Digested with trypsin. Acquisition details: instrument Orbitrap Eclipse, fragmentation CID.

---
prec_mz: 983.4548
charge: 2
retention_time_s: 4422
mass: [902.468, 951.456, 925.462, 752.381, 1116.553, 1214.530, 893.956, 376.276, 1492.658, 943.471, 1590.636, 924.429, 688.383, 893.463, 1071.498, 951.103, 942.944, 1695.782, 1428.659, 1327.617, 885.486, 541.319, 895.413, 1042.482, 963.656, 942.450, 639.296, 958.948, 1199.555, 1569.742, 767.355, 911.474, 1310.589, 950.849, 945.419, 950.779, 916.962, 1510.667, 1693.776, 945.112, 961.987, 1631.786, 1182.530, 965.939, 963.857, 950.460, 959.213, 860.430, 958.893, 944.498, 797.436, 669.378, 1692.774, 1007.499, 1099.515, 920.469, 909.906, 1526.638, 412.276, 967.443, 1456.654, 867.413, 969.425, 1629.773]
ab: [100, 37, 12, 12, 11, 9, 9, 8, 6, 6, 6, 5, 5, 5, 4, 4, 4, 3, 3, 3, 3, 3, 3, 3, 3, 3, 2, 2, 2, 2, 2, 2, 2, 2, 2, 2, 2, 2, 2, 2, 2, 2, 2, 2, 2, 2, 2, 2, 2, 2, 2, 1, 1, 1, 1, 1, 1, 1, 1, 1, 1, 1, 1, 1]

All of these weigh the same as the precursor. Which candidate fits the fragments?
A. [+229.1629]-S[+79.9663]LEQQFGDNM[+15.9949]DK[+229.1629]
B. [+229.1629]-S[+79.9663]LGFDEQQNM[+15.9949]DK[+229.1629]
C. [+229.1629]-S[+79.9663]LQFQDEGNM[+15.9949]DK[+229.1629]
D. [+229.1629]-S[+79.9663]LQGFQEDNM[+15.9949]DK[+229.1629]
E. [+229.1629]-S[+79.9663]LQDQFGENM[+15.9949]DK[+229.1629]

A fits best. Matched b and y ions by option: 15 for A, 6 for B, 6 for C, 8 for D and 6 for E.

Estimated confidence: 0.99
Matched peaks: y1 +K[+229.1629] = 376.28; y4 +NM[+15.9949]D = 752.38; y5 +D = 867.41; y6 +G = 924.43; y7 +F = 1071.50; y8 +Q = 1199.56; y9 +Q = 1327.62; y10 +E = 1456.65; y11 +L = 1569.74; b3 +[+229.1629]-S[+79.9663]LE = 639.30; b4 +Q = 767.36; b5 +Q = 895.41; b6 +F = 1042.48; b8 +GD = 1214.53; b11 +NM[+15.9949]D = 1590.64; y4-CH4SO = 688.38; y6-CH4SO = 860.43; y7-CH4SO = 1007.50; y8-NH3 = 1182.53; y9-NH3 = 1310.59; b2-H3PO4 = 412.28; b3-H3PO4 = 541.32; b4-H3PO4 = 669.38; b5-H3PO4 = 797.44; b6-H3PO4 = 944.50; b8-H3PO4 = 1116.55; b11-H3PO4 = 1492.66; b11-CH4SO = 1526.64; precursor-CH4SO++ = 951.46